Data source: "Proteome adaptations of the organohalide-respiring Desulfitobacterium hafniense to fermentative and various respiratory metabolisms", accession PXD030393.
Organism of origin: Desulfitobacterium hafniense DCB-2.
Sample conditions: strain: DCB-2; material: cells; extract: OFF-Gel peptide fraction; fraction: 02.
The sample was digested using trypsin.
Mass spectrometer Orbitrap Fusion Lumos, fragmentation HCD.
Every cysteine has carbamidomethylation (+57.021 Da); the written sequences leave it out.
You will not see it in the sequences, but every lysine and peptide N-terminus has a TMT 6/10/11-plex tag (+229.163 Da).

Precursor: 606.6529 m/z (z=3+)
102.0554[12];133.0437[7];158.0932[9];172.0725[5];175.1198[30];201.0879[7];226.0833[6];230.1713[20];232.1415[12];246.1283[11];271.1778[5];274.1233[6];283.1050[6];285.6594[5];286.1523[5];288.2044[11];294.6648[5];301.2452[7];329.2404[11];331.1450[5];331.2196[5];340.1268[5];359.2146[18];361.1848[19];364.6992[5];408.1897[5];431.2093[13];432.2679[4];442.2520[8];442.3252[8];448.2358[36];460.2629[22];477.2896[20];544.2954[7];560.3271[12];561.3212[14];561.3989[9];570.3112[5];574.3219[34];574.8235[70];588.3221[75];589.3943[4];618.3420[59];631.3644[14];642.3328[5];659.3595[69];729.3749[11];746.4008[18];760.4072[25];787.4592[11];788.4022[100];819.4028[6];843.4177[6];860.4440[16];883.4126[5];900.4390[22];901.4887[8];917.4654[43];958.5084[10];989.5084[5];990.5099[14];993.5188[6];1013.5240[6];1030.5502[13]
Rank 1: ETQAELGNQGICLR (confidence 0.99)
Modifications: only the fixed ones; Chemical formula: C72[13C]4H129N22[15N]O26S; Error: +3.5 ppm; Intensity explained: 73%; Cleavages seen: 13 of 13; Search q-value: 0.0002; Protein match: Molybdopterin oxidoreductase (Dhaf_3471, B8FQ28); Residues: 138-151; Observed mass: 1816.937 Da; Order taken from the database: none
Ions assigned: 102.0554 = Imm-E, 133.0437 = Imm-C(cam), 158.0932 = y1-NH3, 172.0725 = int. GN, 175.1198 = y1, 201.0879 = int. AE, 230.1713 = tag ion, 246.1283 = int. IC-CO, 271.1778 = y2-NH3, 274.1233 = int. IC, 288.2044 = y2, 331.1450 = int. GIC, 331.2196 = a1, 359.2146 = b1, 431.2093 = y3-NH3, 432.2679 = a2, 442.2520 = b2-H2O, 448.2358 = y3, 460.2629 = b2, 544.2954 = y4-NH3, 560.3271 = a3, 561.3212 = y4, 570.3112 = b3-H2O, 588.3221 = b3, 618.3420 = y5, 631.3644 = a4, 642.3328 = b4-NH3, 659.3595 = b4, 729.3749 = y6-NH3, 746.4008 = y6, 760.4072 = a5, 788.4022 = b5, 843.4177 = y7-NH3, 860.4440 = y7, 900.4390 = y8-NH3, 901.4887 = b6, 917.4654 = y8, 958.5084 = b7, 1013.5240 = y9-NH3, 1030.5502 = y9